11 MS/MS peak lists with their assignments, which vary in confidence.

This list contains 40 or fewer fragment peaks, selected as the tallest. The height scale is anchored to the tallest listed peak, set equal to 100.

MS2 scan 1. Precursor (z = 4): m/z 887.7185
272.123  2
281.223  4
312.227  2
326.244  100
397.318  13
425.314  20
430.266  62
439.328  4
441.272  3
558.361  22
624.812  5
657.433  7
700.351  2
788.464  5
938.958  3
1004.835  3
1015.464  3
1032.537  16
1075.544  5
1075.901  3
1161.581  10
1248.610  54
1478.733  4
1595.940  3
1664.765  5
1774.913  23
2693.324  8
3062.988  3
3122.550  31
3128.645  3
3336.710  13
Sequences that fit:
* VLLVLDAEATDKTKVVTSGEMVSEDEMVKPVSK | 0.90
Assignments: 430.266 -> y4+; 558.361 -> y5+; 657.433 -> y6+; 788.464 -> y7+; 1032.537 -> y9+; 1161.581 -> y10+; 1248.610 -> y11+; 624.812 -> y11++; 1478.733 -> y13+; 1664.765 -> y15+; 326.244 -> b3+; 425.314 -> b4+; 397.318 -> a4+; 272.123 -> int(AEA); 439.328 -> int(LLVL); 441.272 -> int(LVLD)

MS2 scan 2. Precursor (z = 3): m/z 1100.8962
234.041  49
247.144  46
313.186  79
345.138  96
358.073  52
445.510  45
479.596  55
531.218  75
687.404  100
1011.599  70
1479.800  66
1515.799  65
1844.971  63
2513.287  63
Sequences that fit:
* NTEWVETVDLGWNKLVGSSDAQAIIEAVQK | 0.60
Assignments: 687.404 -> y6+; 1515.799 -> y15+; 345.138 -> b3+; 531.218 -> b4+; 313.186 -> int(QAI)

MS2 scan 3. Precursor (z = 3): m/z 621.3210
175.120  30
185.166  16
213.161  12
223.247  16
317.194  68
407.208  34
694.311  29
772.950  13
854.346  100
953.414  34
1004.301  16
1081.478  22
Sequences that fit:
* VLGELGVLGAVC(+57.02)DFDAAR | 0.90
Assignments: 175.120 -> y1+; 317.194 -> y3+; 694.311 -> y6+; 854.346 -> y7+; 953.414 -> y8+; 1081.478 -> y10+; 213.161 -> b2+; 185.166 -> a2+

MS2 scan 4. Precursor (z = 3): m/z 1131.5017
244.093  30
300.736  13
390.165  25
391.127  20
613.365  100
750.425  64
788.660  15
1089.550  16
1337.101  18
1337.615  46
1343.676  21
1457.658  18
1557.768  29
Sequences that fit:
* DQM(+15.99)TNNPEYVFFNGYVDQYWDHPLEVR | 0.60
Assignments: 613.365 -> y5+; 750.425 -> y6+; 1457.658 -> y11+; 1337.101 -> y21++; 244.093 -> b2+; 391.127 -> b3+; 390.165 -> int(PEY)

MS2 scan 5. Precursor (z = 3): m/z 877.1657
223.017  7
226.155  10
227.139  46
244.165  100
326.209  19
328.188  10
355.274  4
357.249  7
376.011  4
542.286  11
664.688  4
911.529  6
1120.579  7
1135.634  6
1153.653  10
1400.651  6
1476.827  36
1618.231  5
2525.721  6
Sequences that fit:
* (+42.01)-ALVDTLKAGKNPPEELNVVIEIPK | 0.90
Assignments: 244.165 -> y2+; 357.249 -> y3+; 227.139 -> b2+; 326.209 -> b3+; 542.286 -> b5+; 911.529 -> b9+; 1153.653 -> b11+; 1476.827 -> b14+; 226.155 -> y2-H2O+; 1135.634 -> b11-H2O+; 328.188 -> int(LVD)

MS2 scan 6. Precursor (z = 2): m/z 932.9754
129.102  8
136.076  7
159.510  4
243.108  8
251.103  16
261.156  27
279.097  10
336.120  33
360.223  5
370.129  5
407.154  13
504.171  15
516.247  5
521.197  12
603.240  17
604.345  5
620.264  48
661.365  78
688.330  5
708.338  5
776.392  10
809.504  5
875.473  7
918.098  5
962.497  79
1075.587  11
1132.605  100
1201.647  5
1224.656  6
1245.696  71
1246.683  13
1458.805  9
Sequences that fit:
* DYGANVLGISVDGPFVNK | 0.99
Assignments: 261.156 -> y2+; 360.223 -> y3+; 604.345 -> y5+; 661.365 -> y6+; 776.392 -> y7+; 875.473 -> y8+; 962.497 -> y9+; 1075.587 -> y10+; 1132.605 -> y11+; 1245.696 -> y12+; 1458.805 -> y14+; 279.097 -> b2+; 336.120 -> b3+; 407.154 -> b4+; 521.197 -> b5+; 620.264 -> b6+; 129.102 -> y1-H2O+; 504.171 -> b5-NH3+; 603.240 -> b6-NH3+; 251.103 -> a2+; 243.108 -> int(GAN); 136.076 -> imm(Y)

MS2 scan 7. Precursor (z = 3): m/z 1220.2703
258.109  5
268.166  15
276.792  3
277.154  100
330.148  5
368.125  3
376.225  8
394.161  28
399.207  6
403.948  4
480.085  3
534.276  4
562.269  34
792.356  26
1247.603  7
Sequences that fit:
* IYVPSYFFNNLSVVDGKHDNIMTVIPIGMYPD | 0.60
Assignments: 394.161 -> y3+; 792.356 -> y7+; 277.154 -> b2+; 376.225 -> b3+; 268.166 -> int(PIG); 399.207 -> int(PIGM); 562.269 -> int(PIGMY)

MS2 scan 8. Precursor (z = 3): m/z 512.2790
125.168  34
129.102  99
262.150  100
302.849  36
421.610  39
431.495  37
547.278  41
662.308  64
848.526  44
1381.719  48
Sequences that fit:
* KFLKENLDAVDSR | 0.90
Assignments: 262.150 -> y2+; 547.278 -> y5+; 662.308 -> y6+

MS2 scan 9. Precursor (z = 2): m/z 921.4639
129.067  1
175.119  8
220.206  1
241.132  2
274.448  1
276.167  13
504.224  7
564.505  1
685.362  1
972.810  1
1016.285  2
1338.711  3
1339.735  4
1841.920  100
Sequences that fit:
* TRMDLSSFLSWLETR | 0.60
Assignments: 175.119 -> y1+; 276.167 -> y2+; 1338.711 -> y11+; 504.224 -> b4+; 241.132 -> b2-NH3+; 1841.920 -> parent+

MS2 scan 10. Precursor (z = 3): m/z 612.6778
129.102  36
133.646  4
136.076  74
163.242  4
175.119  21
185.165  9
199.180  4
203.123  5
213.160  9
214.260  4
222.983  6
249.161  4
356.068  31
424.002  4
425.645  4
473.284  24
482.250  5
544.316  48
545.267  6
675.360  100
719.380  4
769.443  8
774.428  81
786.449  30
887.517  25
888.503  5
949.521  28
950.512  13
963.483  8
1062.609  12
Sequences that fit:
* KIPTFAQYLVMANAIR | 0.90
Assignments: 175.119 -> y1+; 473.284 -> y4+; 544.316 -> y5+; 675.360 -> y6+; 774.428 -> y7+; 887.517 -> y8+; 786.449 -> b7+; 949.521 -> b8+; 1062.609 -> b9+; 185.165 -> int(LV-CO); 213.160 -> int(LV); 136.076 -> imm(Y)

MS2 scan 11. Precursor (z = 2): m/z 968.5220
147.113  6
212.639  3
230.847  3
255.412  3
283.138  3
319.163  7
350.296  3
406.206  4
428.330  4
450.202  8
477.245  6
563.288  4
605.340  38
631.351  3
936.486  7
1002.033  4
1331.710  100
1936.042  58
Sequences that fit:
* KYNAKPGQLPYILMGDK | 0.99
Assignments: 147.113 -> y1+; 319.163 -> y3+; 450.202 -> y4+; 563.288 -> y5+; 936.486 -> y8+; 1331.710 -> y12+; 406.206 -> b3+; 477.245 -> b4+; 605.340 -> b5+; 1936.042 -> parent+; 283.138 -> int(PGQ)

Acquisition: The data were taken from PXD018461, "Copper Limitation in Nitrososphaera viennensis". This one is from Nitrososphaera viennensis EN76. enzyme=trypsin. The experiment used Q Exactive Plus as its mass spectrometer. The software merged each recognised isotope cluster into one peak at charge 1.